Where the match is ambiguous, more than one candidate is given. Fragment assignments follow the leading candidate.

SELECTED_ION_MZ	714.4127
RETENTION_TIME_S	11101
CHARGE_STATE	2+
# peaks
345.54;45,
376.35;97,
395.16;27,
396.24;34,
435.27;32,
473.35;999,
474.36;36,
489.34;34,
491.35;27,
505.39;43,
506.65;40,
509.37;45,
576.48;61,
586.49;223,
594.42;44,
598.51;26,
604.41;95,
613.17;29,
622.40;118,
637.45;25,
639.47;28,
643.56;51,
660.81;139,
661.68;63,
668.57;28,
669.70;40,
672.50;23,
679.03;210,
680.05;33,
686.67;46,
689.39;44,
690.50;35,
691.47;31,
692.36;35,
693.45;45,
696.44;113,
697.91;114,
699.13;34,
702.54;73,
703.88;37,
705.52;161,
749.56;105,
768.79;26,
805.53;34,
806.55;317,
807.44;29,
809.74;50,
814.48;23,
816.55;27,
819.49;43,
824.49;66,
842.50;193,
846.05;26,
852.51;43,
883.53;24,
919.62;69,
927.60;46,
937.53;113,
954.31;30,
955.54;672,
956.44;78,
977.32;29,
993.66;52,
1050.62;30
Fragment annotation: 376.35 = y1; 473.35 = y2; 586.49 = y3; 749.56 = y4; 806.55 = y5; 919.62 = y6; 396.24 = b3; 509.37 = b4; 622.40 = b5; 842.50 = b7; 955.54 = b8; 491.35 = b4-H2O; 604.41 = b5-H2O; 824.49 = b7-H2O; 937.53 = b8-H2O; 594.42 = a5; 814.48 = a7; 927.60 = a8; 705.52 = prec-H2O^2+; 474.36 = y2 iso1; 807.44 = y5 iso1; 956.44 = b8 iso1
Best match: TMYLLGYIPK(+229.16) (prob. 99%)
Formula: C66[13C]4H111N12[15N]O16S
Theoretical neutral mass: 1426.8097 Da
Intensity explained: 64%
Cleavages seen: 7 of 9
Observed mass: 1426.811 Da

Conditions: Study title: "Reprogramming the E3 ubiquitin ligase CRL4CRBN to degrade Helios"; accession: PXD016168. Taxon: Homo sapiens. Recorded for this sample: run type: fraction series; strain: Jurkat; material: cells; health: T-cell acute lymphoblastic leukemia cell line; time: 4 hours; tmt channels: vehicle (DMSO) x3, ALV1 1 µM, ALV2 1 µM; fraction: 13. The proteins underwent trypsin digestion. The fragmentation method was CID, and the measurements were made on Orbitrap Fusion Lumos. Fragments were measured at unit resolution, so match them within 0.5 m/z.